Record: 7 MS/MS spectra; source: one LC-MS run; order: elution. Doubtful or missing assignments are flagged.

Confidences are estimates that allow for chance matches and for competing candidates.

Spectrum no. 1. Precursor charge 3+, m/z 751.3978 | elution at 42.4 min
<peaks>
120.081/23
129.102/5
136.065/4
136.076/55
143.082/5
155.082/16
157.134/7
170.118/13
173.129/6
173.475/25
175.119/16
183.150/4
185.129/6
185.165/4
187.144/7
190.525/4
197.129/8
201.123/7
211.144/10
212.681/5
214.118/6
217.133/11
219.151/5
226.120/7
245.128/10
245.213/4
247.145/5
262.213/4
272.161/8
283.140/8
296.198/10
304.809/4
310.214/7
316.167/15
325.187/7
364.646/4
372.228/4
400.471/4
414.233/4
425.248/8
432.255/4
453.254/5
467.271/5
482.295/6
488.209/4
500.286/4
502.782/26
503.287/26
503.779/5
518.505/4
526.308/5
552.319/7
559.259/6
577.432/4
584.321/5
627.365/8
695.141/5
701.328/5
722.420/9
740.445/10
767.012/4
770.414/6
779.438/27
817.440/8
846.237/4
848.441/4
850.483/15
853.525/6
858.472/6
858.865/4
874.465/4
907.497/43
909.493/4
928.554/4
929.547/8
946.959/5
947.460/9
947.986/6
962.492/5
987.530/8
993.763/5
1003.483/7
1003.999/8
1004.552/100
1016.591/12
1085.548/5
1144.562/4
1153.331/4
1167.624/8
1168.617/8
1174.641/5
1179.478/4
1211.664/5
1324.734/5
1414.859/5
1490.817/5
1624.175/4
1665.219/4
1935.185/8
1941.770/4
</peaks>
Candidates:
  LSLAAAAGDPFAYPGAGGLYK(hib)R, 40%
Identified fragments:
| m/z | ion |
|---|---|
| 175.12 | y1 |
| 552.32 | y3 |
| 722.42 | y5 |
| 779.44 | y6 |
| 850.48 | y7 |
| 907.50 | y8 |
| 1004.55 | y9 |
| 502.78 | y9++ |
| 1167.62 | y10 |
| 584.32 | y10++ |
| 201.12 | b2 |
| 770.41 | b9 |
| 1085.55 | b12 |
| 372.23 | y2-NH3 |
| 987.53 | y9-NH3 |
| 296.20 | b3-H2O |
| 173.13 | a2 |
| 143.08 | AA internal |
| 155.08 | PG internal |
| 157.13 | LA-CO internal |
| 185.13 | LA internal |
| 214.12 | AAA internal |
| 217.13 | PF-CO internal |
| 226.12 | PGA internal |
| 245.13 | PF internal |
| 272.16 | SLA internal |
| 283.14 | PGAG internal |
| 316.17 | PFA internal |
| 120.08 | immonium F |
| 136.08 | immonium Y |
| 503.29 | y9++ isotope |
| 1168.62 | y10 isotope |

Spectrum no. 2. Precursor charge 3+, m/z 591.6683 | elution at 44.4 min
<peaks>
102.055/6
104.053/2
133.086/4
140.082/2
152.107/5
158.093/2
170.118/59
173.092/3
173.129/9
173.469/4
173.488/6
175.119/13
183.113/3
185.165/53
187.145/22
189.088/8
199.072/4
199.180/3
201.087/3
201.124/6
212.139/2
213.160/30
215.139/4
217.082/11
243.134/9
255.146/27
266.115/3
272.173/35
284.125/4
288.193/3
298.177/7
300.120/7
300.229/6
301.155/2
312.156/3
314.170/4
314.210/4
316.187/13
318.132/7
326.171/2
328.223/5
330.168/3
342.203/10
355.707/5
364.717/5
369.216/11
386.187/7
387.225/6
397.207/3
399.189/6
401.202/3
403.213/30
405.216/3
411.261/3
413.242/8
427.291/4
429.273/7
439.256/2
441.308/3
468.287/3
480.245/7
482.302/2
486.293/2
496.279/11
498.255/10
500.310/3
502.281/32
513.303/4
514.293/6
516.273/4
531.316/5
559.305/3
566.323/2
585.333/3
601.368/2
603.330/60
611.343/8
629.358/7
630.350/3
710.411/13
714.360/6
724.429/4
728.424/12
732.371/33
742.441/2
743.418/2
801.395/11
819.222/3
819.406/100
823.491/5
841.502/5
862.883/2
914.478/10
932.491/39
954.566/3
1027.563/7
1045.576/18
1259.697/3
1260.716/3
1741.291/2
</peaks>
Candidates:
  VLEATK(hib)LLSETVMPR, 90%
Error: +4.3 ppm | Matched intensity: 77% | Bonds covered: 13 of 14 | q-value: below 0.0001 | Taxon: Mus musculus | Stretches of unproven order: V1-L2
Identified fragments:
| m/z | ion |
|---|---|
| 175.12 | y1 |
| 272.17 | y2 |
| 403.21 | y3 |
| 502.28 | y4 |
| 603.33 | y5 |
| 732.37 | y6 |
| 819.41 | y7 |
| 932.49 | y8 |
| 1045.58 | y9 |
| 1259.70 | y10 |
| 630.35 | y10++ |
| 213.16 | b2 |
| 342.20 | b3 |
| 413.24 | b4 |
| 514.29 | b5 |
| 728.42 | b6 |
| 364.72 | b6++ |
| 841.50 | b7 |
| 158.09 | y1-NH3 |
| 255.15 | y2-NH3 |
| 386.19 | y3-NH3 |
| 243.13 | y4-NH3++ |
| 714.36 | y6-H2O |
| 801.40 | y7-H2O |
| 401.20 | y7-H2O++ |
| 914.48 | y8-H2O |
| 1027.56 | y9-H2O |
| 496.28 | b5-H2O |
| 710.41 | b6-H2O |
| 355.71 | b6-H2O++ |
| 823.49 | b7-H2O |
| 185.17 | a2 |
| 314.21 | a3 |
| 486.29 | a5 |
| 173.09 | AT internal |
| 173.13 | LS-CO internal |
| 183.11 | LS-H2O internal |
| 189.09 | SE-CO internal |
| 199.07 | SE-H2O internal |
| 201.09 | EA internal |
| 201.12 | LS internal |
| 217.08 | SE internal |
| 288.19 | TK(hib)-CO internal |
| 298.18 | TK(hib)-H2O internal |
| 300.12 | SET-H2O internal |
| 300.23 | K(hib)L-CO internal |
| 312.16 | LSE-H2O internal |
| 314.17 | LEA internal |
| 316.19 | TK(hib) internal |
| 318.13 | SET internal |
| 328.22 | K(hib)L internal |
| 330.17 | LSE internal |
| 369.22 | ATK(hib)-H2O internal |
| 387.23 | ATK(hib) internal |
| 411.26 | TK(hib)L-H2O internal |
| 429.27 | TK(hib)L internal |
| 441.31 | K(hib)LL internal |
| 500.31 | ATK(hib)L internal |
| 102.06 | immonium E |
| 104.05 | immonium M |

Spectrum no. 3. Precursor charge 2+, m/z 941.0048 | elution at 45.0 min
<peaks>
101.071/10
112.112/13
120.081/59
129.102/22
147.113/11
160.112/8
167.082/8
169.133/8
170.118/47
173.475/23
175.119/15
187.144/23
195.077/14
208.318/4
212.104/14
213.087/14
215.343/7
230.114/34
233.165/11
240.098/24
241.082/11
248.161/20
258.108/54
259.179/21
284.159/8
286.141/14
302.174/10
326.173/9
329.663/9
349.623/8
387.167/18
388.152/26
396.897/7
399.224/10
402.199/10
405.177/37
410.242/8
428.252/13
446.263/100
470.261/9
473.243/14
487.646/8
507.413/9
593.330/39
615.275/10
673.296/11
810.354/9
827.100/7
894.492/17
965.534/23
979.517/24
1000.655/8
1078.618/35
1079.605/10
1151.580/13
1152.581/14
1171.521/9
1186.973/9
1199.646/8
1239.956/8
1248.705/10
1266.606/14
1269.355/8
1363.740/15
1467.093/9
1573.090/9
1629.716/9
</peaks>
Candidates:
  QEFIDGILASK(hib)FPTTK, 90%
Error: +1.0 ppm | Matched intensity: 56% | Bonds covered: 11 of 15 | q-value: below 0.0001 | Taxon: Mus musculus | Stretches of unproven order: Q1-E2, G6-I7, S10-K11, P13-T14
Identified fragments:
| m/z | ion |
|---|---|
| 147.11 | y1 |
| 248.16 | y2 |
| 446.26 | y4 |
| 593.33 | y5 |
| 894.49 | y7 |
| 965.53 | y8 |
| 1078.62 | y9 |
| 1248.71 | y11 |
| 1363.74 | y12 |
| 258.11 | b2 |
| 405.18 | b3 |
| 129.10 | y1-H2O |
| 428.25 | y4-H2O |
| 240.10 | b2-H2O |
| 241.08 | b2-NH3 |
| 387.17 | b3-H2O |
| 388.15 | b3-NH3 |
| 615.28 | b5-H2O |
| 101.07 | a1 |
| 230.11 | a2 |
| 284.16 | SK(hib)-H2O internal |
| 286.14 | IDG internal |
| 302.17 | SK(hib) internal |
| 399.22 | IDGI internal |
| 120.08 | immonium F |

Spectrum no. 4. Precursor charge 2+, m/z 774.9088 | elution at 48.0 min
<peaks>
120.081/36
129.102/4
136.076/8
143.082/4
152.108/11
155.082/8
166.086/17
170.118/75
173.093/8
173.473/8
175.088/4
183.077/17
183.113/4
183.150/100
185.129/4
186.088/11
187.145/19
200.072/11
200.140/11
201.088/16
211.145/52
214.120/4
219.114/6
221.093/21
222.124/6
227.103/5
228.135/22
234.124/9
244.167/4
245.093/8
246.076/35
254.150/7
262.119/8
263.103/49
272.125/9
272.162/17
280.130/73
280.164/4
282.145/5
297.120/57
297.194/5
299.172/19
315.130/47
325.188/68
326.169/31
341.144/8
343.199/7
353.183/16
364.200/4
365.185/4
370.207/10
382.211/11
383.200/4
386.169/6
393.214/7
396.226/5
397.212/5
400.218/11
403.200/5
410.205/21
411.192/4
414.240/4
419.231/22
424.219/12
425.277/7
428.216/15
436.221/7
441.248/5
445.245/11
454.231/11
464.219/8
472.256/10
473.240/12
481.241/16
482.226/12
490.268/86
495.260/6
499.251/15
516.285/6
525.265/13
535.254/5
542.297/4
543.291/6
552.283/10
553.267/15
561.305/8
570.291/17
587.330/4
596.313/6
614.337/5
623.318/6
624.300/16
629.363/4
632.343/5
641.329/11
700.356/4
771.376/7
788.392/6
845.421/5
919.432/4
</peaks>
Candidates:
  EANLAAAFGK(hib)PINF, 90%
Error: +3.0 ppm | Matched intensity: 67% | Bonds covered: 12 of 13 | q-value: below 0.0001 | Taxon: Mus musculus | Stretches of unproven order: E1-A2
Identified fragments:
| m/z | ion |
|---|---|
| 166.09 | y1 |
| 280.13 | y2 |
| 393.21 | y3 |
| 490.27 | y4 |
| 561.31 | y10++ |
| 201.09 | b2 |
| 315.13 | b3 |
| 428.22 | b4 |
| 499.25 | b5 |
| 570.29 | b6 |
| 641.33 | b7 |
| 788.39 | b8 |
| 845.42 | b9 |
| 262.12 | y2-H2O |
| 263.10 | y2-NH3 |
| 472.26 | y4-H2O |
| 473.24 | y4-NH3 |
| 183.08 | b2-H2O |
| 297.12 | b3-H2O |
| 410.21 | b4-H2O |
| 411.19 | b4-NH3 |
| 481.24 | b5-H2O |
| 482.23 | b5-NH3 |
| 552.28 | b6-H2O |
| 553.27 | b6-NH3 |
| 623.32 | b7-H2O |
| 624.30 | b7-NH3 |
| 771.38 | b8-NH3 |
| 173.09 | a2 |
| 400.22 | a4 |
| 542.30 | a6 |
| 143.08 | AA internal |
| 183.15 | PI-CO internal |
| 185.13 | LA internal |
| 186.09 | AN internal |
| 200.14 | NL-CO internal |
| 211.15 | PI internal |
| 214.12 | AAA internal |
| 219.11 | AF internal |
| 228.14 | NL internal |
| 244.17 | GK(hib)-CO internal |
| 272.16 | GK(hib) internal |
| 299.17 | ANL internal |
| 325.19 | PIN internal |
| 370.21 | ANLA internal |
| 419.23 | FGK(hib) internal |
| 425.28 | K(hib)PI internal |
| 516.29 | FGK(hib)P internal |
| 120.08 | immonium F |

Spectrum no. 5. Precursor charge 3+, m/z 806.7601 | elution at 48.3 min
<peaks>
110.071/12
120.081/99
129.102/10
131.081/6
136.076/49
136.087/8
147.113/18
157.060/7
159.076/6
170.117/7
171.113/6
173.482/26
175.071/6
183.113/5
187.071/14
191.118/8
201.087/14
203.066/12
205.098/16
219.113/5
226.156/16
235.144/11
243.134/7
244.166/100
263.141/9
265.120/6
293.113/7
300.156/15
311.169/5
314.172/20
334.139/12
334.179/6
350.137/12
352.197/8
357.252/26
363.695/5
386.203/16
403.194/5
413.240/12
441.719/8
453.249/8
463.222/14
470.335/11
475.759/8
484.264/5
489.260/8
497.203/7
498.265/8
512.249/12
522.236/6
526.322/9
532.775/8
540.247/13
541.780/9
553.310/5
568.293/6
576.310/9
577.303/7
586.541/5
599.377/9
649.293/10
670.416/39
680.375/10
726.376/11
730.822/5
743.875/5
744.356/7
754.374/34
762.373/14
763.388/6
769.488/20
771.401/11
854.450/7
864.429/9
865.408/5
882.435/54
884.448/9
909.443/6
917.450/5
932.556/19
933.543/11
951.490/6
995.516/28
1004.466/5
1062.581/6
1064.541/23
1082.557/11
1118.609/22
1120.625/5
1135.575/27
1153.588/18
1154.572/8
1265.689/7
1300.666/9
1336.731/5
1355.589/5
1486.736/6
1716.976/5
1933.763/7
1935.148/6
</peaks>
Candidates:
  SDVTHK(hib)QLSAFGEYVAEILPK, 90%
Error: +4.4 ppm | Matched intensity: 78% | Bonds covered: 16 of 20 | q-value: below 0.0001 | Taxon: Mus musculus | Stretches of unproven order: S1-D2, V3-H5, G12-E13
Identified fragments:
| m/z | ion |
|---|---|
| 147.11 | y1 |
| 244.17 | y2 |
| 357.25 | y3 |
| 470.34 | y4 |
| 599.38 | y5 |
| 670.42 | y6 |
| 769.49 | y7 |
| 932.56 | y8 |
| 1118.61 | y10 |
| 1265.69 | y11 |
| 1336.73 | y12 |
| 203.07 | b2 |
| 540.25 | b5 |
| 754.37 | b6 |
| 882.44 | b7 |
| 441.72 | b7++ |
| 995.52 | b8 |
| 498.27 | b8++ |
| 1082.56 | b9 |
| 541.78 | b9++ |
| 1153.59 | b10 |
| 577.30 | b10++ |
| 1300.67 | b11 |
| 1486.74 | b13 |
| 743.88 | b13++ |
| 129.10 | y1-H2O |
| 226.16 | y2-H2O |
| 522.24 | b5-H2O |
| 864.43 | b7-H2O |
| 865.41 | b7-NH3 |
| 489.26 | b8-H2O++ |
| 1064.54 | b9-H2O |
| 532.78 | b9-H2O++ |
| 1135.58 | b10-H2O |
| 568.29 | b10-H2O++ |
| 175.07 | a2 |
| 512.25 | a5 |
| 131.08 | SA-CO internal |
| 159.08 | SA internal |
| 171.11 | VA internal |
| 187.07 | GE internal |
| 191.12 | AF-CO internal |
| 201.09 | AE internal |
| 205.10 | FG internal |
| 219.11 | AF internal |
| 235.14 | YV-CO internal |
| 243.13 | EI internal |
| 263.14 | YV internal |
| 265.12 | EY-CO internal |
| 293.11 | EY internal |
| 300.16 | VAE internal |
| 314.17 | AEI internal |
| 334.14 | FGE internal |
| 334.18 | YVA internal |
| 350.14 | GEY internal |
| 352.20 | HK(hib) internal |
| 413.24 | VAEI internal |
| 453.25 | THK(hib) internal |
| 463.22 | EYVA internal |
| 497.20 | FGEY internal |
| 110.07 | immonium H |
| 120.08 | immonium F |
| 136.08 | immonium Y |

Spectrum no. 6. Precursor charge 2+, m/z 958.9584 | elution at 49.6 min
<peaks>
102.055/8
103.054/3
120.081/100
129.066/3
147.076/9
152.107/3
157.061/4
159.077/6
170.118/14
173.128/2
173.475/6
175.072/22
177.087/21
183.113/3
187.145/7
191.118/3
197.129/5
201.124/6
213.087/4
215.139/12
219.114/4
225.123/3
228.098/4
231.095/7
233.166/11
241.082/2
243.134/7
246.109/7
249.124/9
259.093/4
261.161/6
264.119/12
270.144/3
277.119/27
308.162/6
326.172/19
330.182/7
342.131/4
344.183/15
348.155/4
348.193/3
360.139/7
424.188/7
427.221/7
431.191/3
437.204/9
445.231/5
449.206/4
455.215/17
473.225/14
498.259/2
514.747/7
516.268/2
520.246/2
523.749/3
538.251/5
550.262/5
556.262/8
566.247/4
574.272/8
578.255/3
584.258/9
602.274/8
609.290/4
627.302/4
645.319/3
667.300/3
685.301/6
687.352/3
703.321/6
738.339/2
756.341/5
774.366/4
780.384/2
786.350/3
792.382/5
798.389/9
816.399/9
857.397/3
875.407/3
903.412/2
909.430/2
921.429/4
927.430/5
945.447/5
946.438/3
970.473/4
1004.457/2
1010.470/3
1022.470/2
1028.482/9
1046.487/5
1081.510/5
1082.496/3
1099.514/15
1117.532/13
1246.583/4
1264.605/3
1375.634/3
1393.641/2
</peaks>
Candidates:
  ELTEEK(hib)ETAFEFLSSA, 90%
Error: +4.4 ppm | Matched intensity: 73% | Bonds covered: 12 of 15 | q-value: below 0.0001 | Taxon: Mus musculus | Stretches of unproven order: E1-L2, F12-L13, S15-A16
Identified fragments:
| m/z | ion |
|---|---|
| 177.09 | y2 |
| 264.12 | y3 |
| 243.13 | b2 |
| 344.18 | b3 |
| 473.23 | b4 |
| 602.27 | b5 |
| 816.40 | b6 |
| 945.45 | b7 |
| 1046.49 | b8 |
| 523.75 | b8++ |
| 1117.53 | b9 |
| 1264.61 | b10 |
| 1393.64 | b11 |
| 159.08 | y2-H2O |
| 246.11 | y3-H2O |
| 225.12 | b2-H2O |
| 326.17 | b3-H2O |
| 455.22 | b4-H2O |
| 584.26 | b5-H2O |
| 798.39 | b6-H2O |
| 927.43 | b7-H2O |
| 1028.48 | b8-H2O |
| 514.75 | b8-H2O++ |
| 1099.51 | b9-H2O |
| 550.26 | b9-H2O++ |
| 1246.58 | b10-H2O |
| 1375.63 | b11-H2O |
| 102.06 | a1 |
| 215.14 | a2 |
| 445.23 | a4 |
| 574.27 | a5 |
| 147.08 | SS-CO internal |
| 157.06 | SS-H2O internal |
| 173.13 | LS-CO internal |
| 175.07 | SS internal |
| 183.11 | LS-H2O internal |
| 191.12 | AF-CO internal |
| 201.12 | LS internal |
| 219.11 | AF internal |
| 233.17 | FL-CO internal |
| 241.08 | EE-H2O internal |
| 249.12 | FE-CO internal |
| 259.09 | EE internal |
| 261.16 | FL internal |
| 277.12 | FE internal |
| 330.18 | FLS-H2O internal |
| 342.13 | TEE-H2O internal |
| 348.16 | AFE internal |
| 348.19 | FLS internal |
| 360.14 | TEE internal |
| 424.19 | FEF internal |
| 449.21 | ETAF internal |
| 516.27 | K(hib)ETA internal |
| 120.08 | immonium F |

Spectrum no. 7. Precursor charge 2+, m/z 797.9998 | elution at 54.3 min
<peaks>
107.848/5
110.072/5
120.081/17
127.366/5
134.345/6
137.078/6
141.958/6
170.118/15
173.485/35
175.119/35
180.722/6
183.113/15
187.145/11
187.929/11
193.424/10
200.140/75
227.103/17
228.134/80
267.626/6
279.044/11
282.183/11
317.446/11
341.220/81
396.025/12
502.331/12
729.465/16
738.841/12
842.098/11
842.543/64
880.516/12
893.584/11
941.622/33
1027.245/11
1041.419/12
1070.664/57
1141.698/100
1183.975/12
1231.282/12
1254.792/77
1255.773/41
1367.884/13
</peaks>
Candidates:
  NLLLAEVINIIK(hib)R, 90%
Error: +2.0 ppm | Matched intensity: 64% | Bonds covered: 9 of 12 | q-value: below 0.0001 | Taxon: Mus musculus | Stretches of unproven order: N1-L2, N9-I10, I11-K12
Identified fragments:
| m/z | ion |
|---|---|
| 175.12 | y1 |
| 502.33 | y3 |
| 729.47 | y5 |
| 842.54 | y6 |
| 941.62 | y7 |
| 1070.66 | y8 |
| 1141.70 | y9 |
| 1254.79 | y10 |
| 1367.88 | y11 |
| 228.13 | b2 |
| 341.22 | b3 |
| 200.14 | a2 |

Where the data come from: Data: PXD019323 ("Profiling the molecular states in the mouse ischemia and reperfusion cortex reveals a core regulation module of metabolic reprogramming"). The material is from Mus musculus. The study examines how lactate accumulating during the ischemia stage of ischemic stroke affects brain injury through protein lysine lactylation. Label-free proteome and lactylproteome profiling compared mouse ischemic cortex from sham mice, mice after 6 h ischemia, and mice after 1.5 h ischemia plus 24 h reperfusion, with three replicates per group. Enzymatic digestion was performed using trypsin. Spectra were recorded on Q Exactive Plus using HCD fragmentation.